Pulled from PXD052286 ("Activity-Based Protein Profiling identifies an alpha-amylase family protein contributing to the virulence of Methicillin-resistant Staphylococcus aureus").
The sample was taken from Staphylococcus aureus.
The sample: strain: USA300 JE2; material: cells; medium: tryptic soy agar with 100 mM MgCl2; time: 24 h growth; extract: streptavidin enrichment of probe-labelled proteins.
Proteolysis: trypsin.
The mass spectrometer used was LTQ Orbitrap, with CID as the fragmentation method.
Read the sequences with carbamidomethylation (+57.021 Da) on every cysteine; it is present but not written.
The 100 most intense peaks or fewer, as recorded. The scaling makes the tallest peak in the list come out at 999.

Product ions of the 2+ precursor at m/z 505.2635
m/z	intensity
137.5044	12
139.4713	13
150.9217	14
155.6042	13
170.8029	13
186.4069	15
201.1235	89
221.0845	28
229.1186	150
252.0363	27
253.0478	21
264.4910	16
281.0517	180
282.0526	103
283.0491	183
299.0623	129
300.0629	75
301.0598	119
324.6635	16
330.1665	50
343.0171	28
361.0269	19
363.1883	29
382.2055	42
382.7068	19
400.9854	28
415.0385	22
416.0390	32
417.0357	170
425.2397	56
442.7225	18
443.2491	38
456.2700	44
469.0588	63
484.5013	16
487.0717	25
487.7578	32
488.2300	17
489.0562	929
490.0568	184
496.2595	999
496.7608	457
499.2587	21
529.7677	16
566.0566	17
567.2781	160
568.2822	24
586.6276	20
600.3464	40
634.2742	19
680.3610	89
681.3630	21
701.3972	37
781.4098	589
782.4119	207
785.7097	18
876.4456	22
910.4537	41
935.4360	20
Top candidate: VETIGFTDK, high
PTMs: none
Calculated mass: 1008.5128 Da
Error: -0.3 ppm
Matched intensity: 52%
Protein: Isoprenyl transferase (uppS, P60476)
Residues: 114-122
Organism: Staphylococcus aureus
Measured neutral mass: 1008.512 Da
Residues the ladder does not order: G5-F6, T7-K9
Assigned peaks:
- a2, 201.1235
- b2, 229.1186
- b3, 330.1665
- y3, 363.1883
- y7-H2O++, 382.2055
- y7-H2O++ 13C, 382.7068
- b4-H2O, 425.2397
- b4, 443.2491
- p-H2O++, 496.2595
- p-H2O++ 13C, 496.7608
- y5, 567.2781
- y5 13C, 568.2822
- y6, 680.3610
- y6 13C, 681.3630
- y7, 781.4098
- y7 13C, 782.4119
- y8, 910.4537